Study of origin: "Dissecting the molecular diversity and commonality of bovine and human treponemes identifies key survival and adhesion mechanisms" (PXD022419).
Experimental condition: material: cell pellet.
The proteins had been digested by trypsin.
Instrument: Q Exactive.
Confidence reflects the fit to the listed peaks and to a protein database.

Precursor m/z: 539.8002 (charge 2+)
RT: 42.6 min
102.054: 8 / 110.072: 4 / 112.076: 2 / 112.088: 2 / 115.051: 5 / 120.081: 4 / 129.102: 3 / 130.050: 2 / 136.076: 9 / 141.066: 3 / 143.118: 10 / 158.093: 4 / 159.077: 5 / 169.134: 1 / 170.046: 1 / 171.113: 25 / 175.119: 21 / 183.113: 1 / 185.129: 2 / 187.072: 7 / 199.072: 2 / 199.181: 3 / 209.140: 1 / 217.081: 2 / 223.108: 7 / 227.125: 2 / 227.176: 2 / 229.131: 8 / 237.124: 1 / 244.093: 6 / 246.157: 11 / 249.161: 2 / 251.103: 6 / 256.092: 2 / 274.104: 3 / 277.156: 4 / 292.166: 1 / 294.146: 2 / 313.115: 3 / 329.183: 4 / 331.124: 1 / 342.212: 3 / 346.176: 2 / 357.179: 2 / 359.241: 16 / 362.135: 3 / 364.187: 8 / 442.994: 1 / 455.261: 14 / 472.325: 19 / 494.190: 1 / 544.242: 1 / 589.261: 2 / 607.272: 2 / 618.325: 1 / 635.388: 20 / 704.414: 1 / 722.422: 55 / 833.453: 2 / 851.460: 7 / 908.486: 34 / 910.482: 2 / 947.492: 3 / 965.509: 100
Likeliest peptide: LGGESYLIAR
Probability: 0.99
Calculated monoisotopic mass: 1077.5819 Da
Precursor mass error: +3.7 ppm
Intensity explained: 88%
Bonds covered: 9 of 9
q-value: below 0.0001
Observed mass: 1077.586 Da
Matched peaks:
102.054: 8 (immonium E) / 110.072: 4 (?) / 112.076: 2 (?) / 112.088: 2 (immonium R-NH3) / 115.051: 5 (int(GG)) / 120.081: 4 (?) / 129.102: 3 (?) / 130.050: 2 (?) / 136.076: 9 (immonium Y) / 141.066: 3 (?) / 143.118: 10 (a2+) / 158.093: 4 (y1-NH3+) / 159.077: 5 (int(GE-CO)) / 169.134: 1 (?) / 170.046: 1 (?) / 171.113: 25 (b2+) / 175.119: 21 (y1+) / 183.113: 1 (?) / 185.129: 2 (int(IA)) / 187.072: 7 (int(GE)) / 199.072: 2 (int(ES-H2O)) / 199.181: 3 (int(LI-CO)) / 209.140: 1 (?) / 217.081: 2 (int(ES)) / 223.108: 7 (int(SY-CO)) / 227.125: 2 (?) / 227.176: 2 (int(LI)) / 229.131: 8 (y2-NH3+) / 237.124: 1 (?) / 244.093: 6 (int(GGE)) / 246.157: 11 (y2+) / 249.161: 2 (int(YL-CO)) / 251.103: 6 (int(SY)) / 256.092: 2 (int(GES-H2O)) / 274.104: 3 (int(GES)) / 277.156: 4 (int(YL)) / 292.166: 1 (?) / 294.146: 2 (?) / 313.115: 3 (?) / 329.183: 4 (a4+) / 331.124: 1 (int(GGES)) / 342.212: 3 (y3-NH3+) / 346.176: 2 (int(SYL-H2O)) / 357.179: 2 (b4+) / 359.241: 16 (y3+) / 362.135: 3 (?) / 364.187: 8 (int(SYL)) / 442.994: 1 (?) / 455.261: 14 (?) / 472.325: 19 (y4+) / 494.190: 1 (?) / 544.242: 1 (?) / 589.261: 2 (b6-H2O+) / 607.272: 2 (b6+) / 618.325: 1 (?) / 635.388: 20 (y5+) / 704.414: 1 (y6-H2O+) / 722.422: 55 (y6+) / 833.453: 2 (?) / 851.460: 7 (y7+) / 908.486: 34 (y8+) / 910.482: 2 (?) / 947.492: 3 (y9-H2O+) / 965.509: 100 (y9+)